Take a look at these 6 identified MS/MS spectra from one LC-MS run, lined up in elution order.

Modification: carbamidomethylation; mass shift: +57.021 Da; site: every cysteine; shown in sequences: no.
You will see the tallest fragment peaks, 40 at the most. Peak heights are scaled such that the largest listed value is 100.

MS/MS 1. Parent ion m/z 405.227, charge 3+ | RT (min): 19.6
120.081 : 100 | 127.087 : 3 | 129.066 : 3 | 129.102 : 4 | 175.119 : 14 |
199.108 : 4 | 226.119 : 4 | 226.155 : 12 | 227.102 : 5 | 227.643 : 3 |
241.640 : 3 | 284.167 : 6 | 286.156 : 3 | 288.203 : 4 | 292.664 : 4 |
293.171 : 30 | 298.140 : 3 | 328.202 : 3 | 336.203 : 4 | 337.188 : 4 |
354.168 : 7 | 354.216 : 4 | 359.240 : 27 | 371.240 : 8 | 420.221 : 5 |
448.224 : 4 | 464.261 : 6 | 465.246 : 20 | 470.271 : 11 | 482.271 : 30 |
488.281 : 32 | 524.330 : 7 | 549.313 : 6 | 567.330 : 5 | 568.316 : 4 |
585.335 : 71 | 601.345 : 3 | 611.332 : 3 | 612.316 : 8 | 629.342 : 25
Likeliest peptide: KPQQFPEALR (prob. 0.99)
Formula: C55H88N16O15 | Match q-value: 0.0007
Annotation:
y1 +R	175.119
y2 +L	288.203
y3 +A	359.240
y4 +E	488.281
y5 +P	585.335
y5(2+)	293.171
b2 +KP	226.155
b3 +Q	354.216
b4 +Q	482.271
b4(2+)	241.640
b5 +F	629.342
y4-18	470.271
y5-18	567.330
y5-17	568.316
y5-18(2+)	284.167
b3-18	336.203
b3-17	337.188
b4-18	464.261
b4-17	465.246
b5-18	611.332
b5-17	612.316
a5	601.345
internal-PE-28	199.108
internal-PQ	226.119
internal-PE	227.102
internal-PEA	298.140
immonium F	120.081

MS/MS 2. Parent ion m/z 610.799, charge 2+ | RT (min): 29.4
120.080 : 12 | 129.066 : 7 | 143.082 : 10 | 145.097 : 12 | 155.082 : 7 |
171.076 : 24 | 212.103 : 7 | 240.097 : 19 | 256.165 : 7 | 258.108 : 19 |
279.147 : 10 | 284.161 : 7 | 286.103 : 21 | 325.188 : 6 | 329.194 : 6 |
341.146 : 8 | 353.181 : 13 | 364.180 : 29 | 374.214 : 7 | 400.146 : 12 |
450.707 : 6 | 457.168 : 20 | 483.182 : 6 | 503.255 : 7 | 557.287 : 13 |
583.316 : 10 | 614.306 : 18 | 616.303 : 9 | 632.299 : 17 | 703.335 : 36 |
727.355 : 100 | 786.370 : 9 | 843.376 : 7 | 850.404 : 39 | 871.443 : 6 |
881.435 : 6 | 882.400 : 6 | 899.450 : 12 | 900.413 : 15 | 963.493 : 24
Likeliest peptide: EQLFAEEAGAR (prob. 0.99)
Formula: C52H81N15O19 | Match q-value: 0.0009 | Protein match: von Willebrand factor A domain-containing protein 1 (Vwa1, Q642A6)
Annotation:
y4	374.214
y5 +E	503.255
y6 +E	632.299
y7 +A	703.335
y8 +F	850.404
y9 +L	963.493
b2 +EQ	258.108
b2-18	240.097
b3-18	353.181
b8-18	900.413
immonium F	120.080

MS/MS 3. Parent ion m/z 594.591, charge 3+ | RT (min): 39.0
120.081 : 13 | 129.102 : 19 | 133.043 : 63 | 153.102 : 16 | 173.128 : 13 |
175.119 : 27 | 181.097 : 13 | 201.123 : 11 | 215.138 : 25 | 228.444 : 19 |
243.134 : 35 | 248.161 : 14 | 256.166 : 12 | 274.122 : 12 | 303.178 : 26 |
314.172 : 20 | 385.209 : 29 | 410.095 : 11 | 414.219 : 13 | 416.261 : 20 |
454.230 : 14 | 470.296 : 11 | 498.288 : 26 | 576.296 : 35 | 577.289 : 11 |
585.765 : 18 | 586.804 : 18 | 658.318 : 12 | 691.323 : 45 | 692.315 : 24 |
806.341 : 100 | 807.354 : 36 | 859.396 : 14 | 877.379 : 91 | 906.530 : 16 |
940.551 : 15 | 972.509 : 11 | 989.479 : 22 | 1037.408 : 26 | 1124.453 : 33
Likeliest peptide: LEAALCSCADDCLQR (prob. 0.99)
Formula: C69H116N22O27S3 | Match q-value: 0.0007 | Protein match: Ectonucleotide pyrophosphatase/phosphodiesterase family member 3 (Enpp3, P97675)
Annotation:
y1 +R	175.119
y2 +Q	303.178
y3 +L	416.261
y4 +C	576.296
y5 +D	691.323
y6 +D	806.341
y7 +A	877.379
y8 +C	1037.408
y9 +S	1124.453
b2 +LE	243.134
b3 +A	314.172
b4 +A	385.209
b5 +L	498.288
b6 +C	658.318
a2	215.138
a5	470.296
internal-AAL	256.166
internal-LC	274.122
immonium C(cam)	133.043

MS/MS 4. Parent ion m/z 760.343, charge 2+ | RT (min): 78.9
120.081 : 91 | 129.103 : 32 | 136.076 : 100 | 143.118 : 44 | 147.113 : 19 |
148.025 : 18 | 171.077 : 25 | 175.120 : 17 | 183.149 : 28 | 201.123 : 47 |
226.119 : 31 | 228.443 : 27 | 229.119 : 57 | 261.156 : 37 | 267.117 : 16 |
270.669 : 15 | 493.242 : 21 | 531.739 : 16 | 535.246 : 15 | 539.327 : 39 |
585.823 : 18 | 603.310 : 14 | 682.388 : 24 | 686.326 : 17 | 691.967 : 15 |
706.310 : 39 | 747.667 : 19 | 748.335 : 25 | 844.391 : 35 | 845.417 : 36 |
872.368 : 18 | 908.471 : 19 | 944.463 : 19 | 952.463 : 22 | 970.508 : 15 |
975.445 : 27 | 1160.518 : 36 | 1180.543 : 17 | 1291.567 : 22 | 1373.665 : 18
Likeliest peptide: VEMGQMASMFFNK (prob. 0.99)
Formula: C66H102N16O19S3 | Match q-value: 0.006
Annotation:
y1 +K	147.113
y2 +N	261.156
y8	975.445
y10 +GQ	1160.518
y11 +M	1291.567
b2 +VE	229.119
y1-18	129.103
a2	201.123
immonium F	120.081

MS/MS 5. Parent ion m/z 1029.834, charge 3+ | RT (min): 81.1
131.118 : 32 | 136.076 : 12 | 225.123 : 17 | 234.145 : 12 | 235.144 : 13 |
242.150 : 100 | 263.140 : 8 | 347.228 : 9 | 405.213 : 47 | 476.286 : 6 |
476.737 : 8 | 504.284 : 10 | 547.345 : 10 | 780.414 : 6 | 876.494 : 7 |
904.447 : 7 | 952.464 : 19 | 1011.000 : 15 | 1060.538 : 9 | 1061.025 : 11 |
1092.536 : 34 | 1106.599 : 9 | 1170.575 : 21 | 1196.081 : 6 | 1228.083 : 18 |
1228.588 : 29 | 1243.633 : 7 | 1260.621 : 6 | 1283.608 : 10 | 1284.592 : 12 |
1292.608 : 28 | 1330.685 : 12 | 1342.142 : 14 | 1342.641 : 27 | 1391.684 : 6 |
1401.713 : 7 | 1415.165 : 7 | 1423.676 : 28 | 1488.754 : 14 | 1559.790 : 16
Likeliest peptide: LQYVEDGVYSM(+15.99)QVASASHTESLESLLSK (prob. 0.99)
Formula: C133H211N33O49S | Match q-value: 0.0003 | Protein match: Cytoskeleton-associated protein 4 (Ckap4, D3ZH41)
Annotation:
y2 +SK	234.145
y3 +L	347.228
y5 +SL	547.345
y8 +SLE	876.494
y10 +TE	1106.599
y12 +SH	1330.685
y13 +A	1401.713
y14 +S	1488.754
y15 +A	1559.790
y19(2+)	1011.000
y20(2+) +Y	1092.536
y22(2+) +GV	1170.575
y23(2+) +D	1228.083
y24(2+) +E	1292.608
y25(2+) +V	1342.142
y26(2+) +Y	1423.676
b2 +LQ	242.150
b3 +Y	405.213
b4 +V	504.284
b8	904.447
y23-64(2+)	1196.081
y24-18(2+)	1283.608
y26-64(2+)	1391.684
y26-17(2+)	1415.165
b2-17	225.123
a4	476.286
internal-YV-28	235.144
internal-YV	263.140
immonium Y	136.076
y23(2+)+i	1228.588
y25(2+)+i	1342.641

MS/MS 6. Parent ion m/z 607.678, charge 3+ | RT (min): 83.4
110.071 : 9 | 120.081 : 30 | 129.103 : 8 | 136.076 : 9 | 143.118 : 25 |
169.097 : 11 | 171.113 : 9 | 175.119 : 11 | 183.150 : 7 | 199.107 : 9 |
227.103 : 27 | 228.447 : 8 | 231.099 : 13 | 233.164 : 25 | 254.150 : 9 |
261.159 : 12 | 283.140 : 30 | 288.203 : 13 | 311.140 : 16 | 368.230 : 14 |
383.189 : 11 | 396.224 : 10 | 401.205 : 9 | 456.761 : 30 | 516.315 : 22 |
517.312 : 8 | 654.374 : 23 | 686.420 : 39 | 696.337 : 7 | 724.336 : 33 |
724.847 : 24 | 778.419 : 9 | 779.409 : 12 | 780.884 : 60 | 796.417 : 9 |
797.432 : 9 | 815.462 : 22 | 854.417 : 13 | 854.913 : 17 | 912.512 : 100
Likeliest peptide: GLTEIPANLPEGIVEIR (prob. 0.99)
Formula: C81H137N21O26 | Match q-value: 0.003 | Protein match: Slit homolog 3 protein (Slit3, O88280)
Annotation:
y1 +R	175.119
y2 +I	288.203
y4 +VE	516.315
y6 +GI	686.420
y7 +E	815.462
y8 +P	912.512
y8(2+)	456.761
y12(2+)	654.374
b2 +GL	171.113
b4 +TE	401.205
b8	796.417
b3-18	254.150
b4-18	383.189
b8-18	778.419
a2	143.118
internal-PA	169.097
internal-PE-28	199.107
internal-PE	227.103
internal-TE	231.099
internal-PAN	283.140
internal-IPAN	396.224

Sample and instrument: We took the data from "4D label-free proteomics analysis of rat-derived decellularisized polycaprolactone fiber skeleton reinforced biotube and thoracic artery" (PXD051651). Sample source (organism): Rattus norvegicus. The study profiles the proteins in two decellularized rat-derived scaffolds to judge their capacity to induce vascular regeneration as vascular grafts. It compares a decellularized polycaprolactone fiber skeleton reinforced biotube with decellularized thoracic artery using label-free proteomics. Conditions of this sample: material: decellularized polycaprolactone fiber reinforced biotube. For digestion, trypsin was used. Run on Orbitrap Fusion, fragmented with HCD.